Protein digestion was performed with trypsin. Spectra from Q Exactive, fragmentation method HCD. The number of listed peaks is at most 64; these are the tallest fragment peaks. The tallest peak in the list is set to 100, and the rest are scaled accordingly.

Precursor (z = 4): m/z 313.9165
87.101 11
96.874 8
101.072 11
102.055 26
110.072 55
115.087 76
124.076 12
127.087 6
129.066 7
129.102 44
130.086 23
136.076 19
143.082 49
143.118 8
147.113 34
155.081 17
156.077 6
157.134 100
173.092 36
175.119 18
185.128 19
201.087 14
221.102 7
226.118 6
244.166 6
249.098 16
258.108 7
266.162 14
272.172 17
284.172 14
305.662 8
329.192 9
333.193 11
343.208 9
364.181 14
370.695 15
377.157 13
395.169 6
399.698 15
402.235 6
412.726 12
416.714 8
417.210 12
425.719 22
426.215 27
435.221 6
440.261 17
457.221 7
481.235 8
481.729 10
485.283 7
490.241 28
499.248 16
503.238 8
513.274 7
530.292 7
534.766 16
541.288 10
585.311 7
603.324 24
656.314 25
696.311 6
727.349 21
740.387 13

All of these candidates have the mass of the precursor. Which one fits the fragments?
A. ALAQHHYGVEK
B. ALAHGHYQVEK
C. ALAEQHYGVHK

Best fit: C
Count the b and y ions that match: 5 for A, 4 for B and 10 for C.

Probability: 0.99
Annotation:
157.134: a2
110.072: imm. H
129.102: y1-18
147.113: y1
490.241: y8-18^2+
426.215: y7-17^2+
102.055: imm. E
603.324: y5
130.086: y1-17
136.076: imm. Y
185.128: b2
440.261: y4
534.766: y9^2+
499.248: y8^2+
370.695: y6^2+
284.172: y2
266.162: y2-18
377.157: int EQH-18
740.387: y6
101.072: imm. Q
457.221: int HYGV
513.274: b5
395.169: int EQH